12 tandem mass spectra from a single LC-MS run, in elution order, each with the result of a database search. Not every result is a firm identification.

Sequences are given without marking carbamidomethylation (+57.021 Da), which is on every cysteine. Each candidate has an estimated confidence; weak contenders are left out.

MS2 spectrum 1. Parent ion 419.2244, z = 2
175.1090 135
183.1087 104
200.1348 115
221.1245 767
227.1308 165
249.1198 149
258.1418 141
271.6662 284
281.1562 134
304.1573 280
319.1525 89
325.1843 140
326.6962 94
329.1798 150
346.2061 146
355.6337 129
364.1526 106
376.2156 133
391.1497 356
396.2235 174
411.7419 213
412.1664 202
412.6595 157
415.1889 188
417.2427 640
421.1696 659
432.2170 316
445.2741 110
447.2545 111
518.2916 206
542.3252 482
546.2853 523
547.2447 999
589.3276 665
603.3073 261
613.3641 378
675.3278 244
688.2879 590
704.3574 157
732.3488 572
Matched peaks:
* 221.1245 = a2
* 249.1198 = b2
* 258.1418 = y2-NH3
* 376.2156 = y3
* 447.2545 = y4
* 518.2916 = y5
* 589.3276 = y6
Match: TFAAATQK, probability 0.99
Formula: C37H60N10O12 | Monoisotopic mass: 836.4392 Da | Measured neutral mass: 836.434 Da | Stretches of unproven order: T1-F2, T6-K8

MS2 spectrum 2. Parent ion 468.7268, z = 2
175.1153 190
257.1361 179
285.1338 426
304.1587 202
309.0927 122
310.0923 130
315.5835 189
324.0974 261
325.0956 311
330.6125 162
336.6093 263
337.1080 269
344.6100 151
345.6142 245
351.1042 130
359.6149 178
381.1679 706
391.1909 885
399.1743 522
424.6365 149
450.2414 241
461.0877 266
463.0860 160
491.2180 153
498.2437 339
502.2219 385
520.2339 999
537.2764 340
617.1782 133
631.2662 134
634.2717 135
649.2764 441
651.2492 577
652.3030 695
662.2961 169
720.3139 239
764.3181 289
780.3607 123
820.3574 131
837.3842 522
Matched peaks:
* 450.2414 = y4
* 537.2764 = y5
* 652.3030 = y6
* 780.3607 = y7
* 820.3574 = y8-NH3
* 837.3842 = y8
Match: VGQN[Deamidated]SGFAR, probability 0.99
Formula: C39H61N13O14 | Monoisotopic mass: 935.4461 Da | Measured neutral mass: 935.439 Da | Stretches of unproven order: G6-R9

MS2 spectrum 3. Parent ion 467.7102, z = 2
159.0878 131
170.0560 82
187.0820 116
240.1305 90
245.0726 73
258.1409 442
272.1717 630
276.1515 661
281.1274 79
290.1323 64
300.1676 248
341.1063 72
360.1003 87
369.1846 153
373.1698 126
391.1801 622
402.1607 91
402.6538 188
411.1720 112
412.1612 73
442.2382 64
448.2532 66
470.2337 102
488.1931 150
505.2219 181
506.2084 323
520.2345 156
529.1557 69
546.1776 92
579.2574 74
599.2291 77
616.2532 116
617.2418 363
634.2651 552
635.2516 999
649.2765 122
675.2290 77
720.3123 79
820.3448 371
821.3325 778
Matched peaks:
* 258.1409 = y2-H2O
* 272.1717 = a2
* 276.1515 = y2
* 300.1676 = b2
* 360.1003 = EDN[Deamidated] internal
* 373.1698 = y3-H2O
* 391.1801 = y3
* 402.1607 = y6-H2O++
* 402.6538 = y6-NH3++
* 411.1720 = y6++
* 488.1931 = y4-H2O
* 506.2084 = y4
* 617.2418 = y5-H2O
* 635.2516 = y5
* 821.3325 = y6
Match: LWEDN[Deamidated]EK, probability 0.99
Formula: C41H59N9O16 | Monoisotopic mass: 933.4080 Da | Measured neutral mass: 933.406 Da | Stretches of unproven order: E6-K7

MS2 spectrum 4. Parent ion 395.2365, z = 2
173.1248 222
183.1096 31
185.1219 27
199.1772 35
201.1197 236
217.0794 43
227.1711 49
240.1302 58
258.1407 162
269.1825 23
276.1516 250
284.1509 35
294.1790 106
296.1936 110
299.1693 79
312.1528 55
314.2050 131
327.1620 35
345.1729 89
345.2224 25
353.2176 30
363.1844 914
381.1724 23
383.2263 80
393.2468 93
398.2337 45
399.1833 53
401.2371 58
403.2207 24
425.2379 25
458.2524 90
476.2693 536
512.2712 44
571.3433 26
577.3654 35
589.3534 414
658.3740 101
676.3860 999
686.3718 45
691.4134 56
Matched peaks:
* 173.1248 = a2
* 183.1096 = b2-H2O
* 201.1197 = b2
* 217.0794 = SE internal
* 258.1407 = y2-H2O
* 276.1516 = y2
* 296.1936 = b3-H2O
* 314.2050 = b3
* 345.1729 = y3-H2O
* 363.1844 = y3
* 401.2371 = SLLS internal
* 458.2524 = y4-H2O
* 476.2693 = y4
* 571.3433 = y5-H2O
* 589.3534 = y5
* 658.3740 = y6-H2O
* 676.3860 = y6
Match: LSLLSEK, probability 0.99
Formula: C35H64N8O12 | Monoisotopic mass: 788.4644 Da | Measured neutral mass: 788.458 Da | Stretches of unproven order: E6-K7

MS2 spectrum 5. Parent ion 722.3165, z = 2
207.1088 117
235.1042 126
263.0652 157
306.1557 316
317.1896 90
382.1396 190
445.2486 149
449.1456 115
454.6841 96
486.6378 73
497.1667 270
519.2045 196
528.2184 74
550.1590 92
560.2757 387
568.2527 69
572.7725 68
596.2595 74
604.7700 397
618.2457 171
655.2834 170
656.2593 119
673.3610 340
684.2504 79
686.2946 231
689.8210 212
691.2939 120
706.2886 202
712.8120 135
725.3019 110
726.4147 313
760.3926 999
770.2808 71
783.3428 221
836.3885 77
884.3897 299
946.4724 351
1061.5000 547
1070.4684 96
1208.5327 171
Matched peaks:
* 207.1088 = a2
* 235.1042 = b2
* 317.1896 = y3
* 382.1396 = b3
* 445.2486 = y4
* 449.1456 = M[Oxidation]DW internal
* 497.1667 = b4
* 560.2757 = y5
* 572.7725 = y10-CH4SO++
* 596.2595 = y10-NH3++
* 604.7700 = y10++
* 673.3610 = y6
* 686.2946 = y11++
* 689.8210 = parent-CH4SO++
* 712.8120 = parent-H2O++
* 760.3926 = y7
* 770.2808 = b6
* 946.4724 = y8
* 1061.5000 = y9
* 1208.5327 = y10
Match: AYM[Oxidation]DWSIDQAAR isolated at M+1, probability 0.99
Formula: C62H91N17O21S | Monoisotopic mass: 1441.6296 Da | Measured neutral mass: 1442.618 Da (M+1 peak) | Stretches of unproven order: A10-R12

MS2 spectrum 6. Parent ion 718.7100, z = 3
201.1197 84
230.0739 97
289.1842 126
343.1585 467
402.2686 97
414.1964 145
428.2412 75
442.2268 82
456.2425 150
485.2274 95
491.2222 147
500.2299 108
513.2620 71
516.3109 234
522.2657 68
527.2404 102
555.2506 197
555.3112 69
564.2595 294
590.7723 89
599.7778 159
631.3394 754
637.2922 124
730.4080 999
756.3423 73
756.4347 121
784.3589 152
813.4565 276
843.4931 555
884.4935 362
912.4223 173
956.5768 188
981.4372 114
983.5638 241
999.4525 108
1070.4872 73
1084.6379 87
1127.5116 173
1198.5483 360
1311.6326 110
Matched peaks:
* 289.1842 = y3
* 343.1585 = N[Deamidated]NL internal
* 402.2686 = y4
* 414.1964 = N[Deamidated]NLA internal
* 442.2268 = LVN[Deamidated]N internal
* 491.2222 = b9-H2O++
* 500.2299 = b9++
* 516.3109 = y5
* 522.2657 = b5
* 527.2404 = b10-NH3++
* 555.2506 = b11-H2O++
* 564.2595 = b11++
* 590.7723 = b12-H2O++
* 599.7778 = b12++
* 631.3394 = y6
* 637.2922 = b6
* 730.4080 = y7
* 784.3589 = b7
* 843.4931 = y8
* 912.4223 = b8
* 956.5768 = y9
* 981.4372 = b9-H2O
* 999.4525 = b9
* 1070.4872 = b10
* 1084.6379 = y11
* 1127.5116 = b11
* 1198.5483 = b12
* 1311.6326 = b13
Match: GVVEHDFQSAGALLVN[Deamidated]NLAAK, probability 0.90; or GVVEHDFQSAGALLVNN[Deamidated]LAAK, probability 0.05
Formula: C95H152N26O31 | Monoisotopic mass: 2153.1117 Da | Measured neutral mass: 2153.108 Da | Stretches of unproven order: G1-H5, A19-K21

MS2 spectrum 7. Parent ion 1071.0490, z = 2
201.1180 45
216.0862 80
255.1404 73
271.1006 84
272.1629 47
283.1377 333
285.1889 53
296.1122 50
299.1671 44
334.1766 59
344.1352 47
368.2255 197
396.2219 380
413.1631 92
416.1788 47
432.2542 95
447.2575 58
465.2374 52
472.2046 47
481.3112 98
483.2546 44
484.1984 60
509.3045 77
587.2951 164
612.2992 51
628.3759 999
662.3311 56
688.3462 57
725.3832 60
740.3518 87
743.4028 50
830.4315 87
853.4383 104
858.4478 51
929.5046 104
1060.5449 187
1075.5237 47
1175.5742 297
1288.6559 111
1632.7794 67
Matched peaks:
* 283.1377 = PGQ internal
* 368.2255 = a4
* 396.2219 = b4
* 432.2542 = y4
* 481.3112 = a5
* 483.2546 = PGQLS internal
* 509.3045 = b5
* 612.2992 = PGQLSE internal
* 628.3759 = y6
* 725.3832 = b7
* 743.4028 = y7
* 830.4315 = y8
* 853.4383 = b8
* 929.5046 = y9
* 1060.5449 = y10
* 1175.5742 = y11
* 1288.6559 = y12
* 1632.7794 = y15
Match: LPGQLSEQIN[Deamidated]MVSDPVSGLR, probability 0.99
Formula: C91H153N25O32S | Monoisotopic mass: 2140.0834 Da | Measured neutral mass: 2140.083 Da | Stretches of unproven order: L1-Q4, S6-E7, P15-V16, S17-R20

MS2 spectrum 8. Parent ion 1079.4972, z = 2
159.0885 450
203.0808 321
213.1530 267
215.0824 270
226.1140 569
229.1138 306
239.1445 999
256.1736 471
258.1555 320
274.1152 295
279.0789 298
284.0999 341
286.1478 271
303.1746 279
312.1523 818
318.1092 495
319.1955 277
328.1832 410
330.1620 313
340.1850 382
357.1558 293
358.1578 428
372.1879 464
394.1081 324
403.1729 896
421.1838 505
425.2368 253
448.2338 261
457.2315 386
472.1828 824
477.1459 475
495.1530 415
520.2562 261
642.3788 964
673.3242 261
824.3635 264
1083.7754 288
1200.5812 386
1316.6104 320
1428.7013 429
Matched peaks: none
Match: unidentified
Measured neutral mass: 2156.980 Da

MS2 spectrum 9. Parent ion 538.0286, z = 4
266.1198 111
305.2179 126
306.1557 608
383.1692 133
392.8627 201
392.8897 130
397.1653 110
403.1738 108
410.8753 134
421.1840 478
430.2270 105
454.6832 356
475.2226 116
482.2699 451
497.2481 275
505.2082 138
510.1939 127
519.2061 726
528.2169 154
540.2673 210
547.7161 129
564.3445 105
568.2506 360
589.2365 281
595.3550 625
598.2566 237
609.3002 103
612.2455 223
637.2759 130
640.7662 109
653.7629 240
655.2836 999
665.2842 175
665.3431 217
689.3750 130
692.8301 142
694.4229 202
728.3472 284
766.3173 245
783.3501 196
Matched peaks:
* 430.2270 = y4-H2O
* 482.2699 = b4
* 595.3550 = b5
* 665.3431 = b12++
* 689.3750 = y7
* 692.8301 = y13++
* 694.4229 = b6
* 728.3472 = y14++
Match: VRPELVANLDALMAAVETAK with a calcium ion in place of two protons (+37.947 Da); the site is not settled, probability 0.40
Measured neutral mass: 2148.085 Da

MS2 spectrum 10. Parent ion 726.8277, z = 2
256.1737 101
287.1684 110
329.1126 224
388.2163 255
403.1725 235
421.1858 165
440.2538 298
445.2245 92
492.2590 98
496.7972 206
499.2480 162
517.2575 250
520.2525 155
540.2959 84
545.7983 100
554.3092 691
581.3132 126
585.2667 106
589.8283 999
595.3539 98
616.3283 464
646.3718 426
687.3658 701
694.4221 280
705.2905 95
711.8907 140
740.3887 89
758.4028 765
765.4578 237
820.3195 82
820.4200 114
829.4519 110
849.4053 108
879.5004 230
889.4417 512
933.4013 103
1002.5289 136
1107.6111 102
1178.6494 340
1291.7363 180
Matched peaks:
* 329.1126 = y2
* 403.1725 = b3-H2O
* 421.1858 = b3
* 492.2590 = a4
* 520.2525 = b4
* 705.2905 = y5
* 820.3195 = y6
* 849.4053 = b7
* 933.4013 = y7
Match: FSWVLDTFQM[Oxidation]Y, probability 0.90
Formula: C70H93N13O19S | Monoisotopic mass: 1451.6431 Da | Measured neutral mass: 1451.641 Da | Stretches of unproven order: F1-W3, F8-Q9, M10-Y11

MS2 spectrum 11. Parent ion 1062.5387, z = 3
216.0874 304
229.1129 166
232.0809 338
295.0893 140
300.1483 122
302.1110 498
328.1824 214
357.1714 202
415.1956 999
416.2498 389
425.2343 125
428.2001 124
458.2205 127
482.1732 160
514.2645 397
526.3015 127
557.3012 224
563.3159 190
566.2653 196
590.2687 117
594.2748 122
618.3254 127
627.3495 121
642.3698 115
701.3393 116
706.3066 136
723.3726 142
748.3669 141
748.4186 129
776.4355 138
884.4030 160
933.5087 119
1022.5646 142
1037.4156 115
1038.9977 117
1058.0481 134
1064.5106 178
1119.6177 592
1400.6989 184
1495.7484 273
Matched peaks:
* 328.1824 = b3
* 416.2498 = y4
* 563.3159 = y5
* 776.4355 = y7
* 884.4030 = b9
* 1022.5646 = y9
* 1119.6177 = y10
Match: DLVTGDDPAAATGDIVN[Deamidated]GAAGALPFVNVFPATK, probability 0.30; or DLVTGDDPAAATGDIVNGAAGALPFVNVFPATK isolated at M+1, probability 0.25
Measured neutral mass: 3184.594 Da

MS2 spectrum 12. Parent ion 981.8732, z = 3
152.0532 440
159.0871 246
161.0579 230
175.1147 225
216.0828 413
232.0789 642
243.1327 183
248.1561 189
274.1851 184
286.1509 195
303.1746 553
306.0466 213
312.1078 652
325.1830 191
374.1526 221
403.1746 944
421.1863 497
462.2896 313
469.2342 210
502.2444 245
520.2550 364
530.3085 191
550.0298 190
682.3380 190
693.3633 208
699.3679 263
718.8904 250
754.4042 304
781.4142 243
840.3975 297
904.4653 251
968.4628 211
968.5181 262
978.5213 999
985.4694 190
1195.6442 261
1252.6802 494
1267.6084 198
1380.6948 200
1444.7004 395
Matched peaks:
* 248.1561 = y2
* 325.1830 = b4-H2O
* 462.2896 = y4
* 682.3380 = b7-NH3
* 699.3679 = b7
* 718.8904 = b13++
* 754.4042 = b14++
* 781.4142 = b15-NH3++
* 1195.6442 = y11
* 1252.6802 = y12
Match: AGTIENLIRPLEEAALGSGFTEVITITK, probability 0.90
Formula: C131H219N33O43 | Monoisotopic mass: 2942.5965 Da | Measured neutral mass: 2942.598 Da | Stretches of unproven order: A1-L7, I8-E13, A15-L16, S18-I24, T25-I26, T27-K28

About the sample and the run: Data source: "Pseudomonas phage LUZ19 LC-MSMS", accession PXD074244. The sample was prepared from Pseudomonas phage LUZ19. Proteomic characterisation of purified virions of the lytic Pseudomonas aeruginosa phage LUZ19, done alongside cryo-electron microscopy of the virion structure and cryo-electron tomography of its attachment to host cells. A single sample was analysed to identify the virion proteins. The peptides result from digestion with trypsin. For these measurements the instrument was impact II.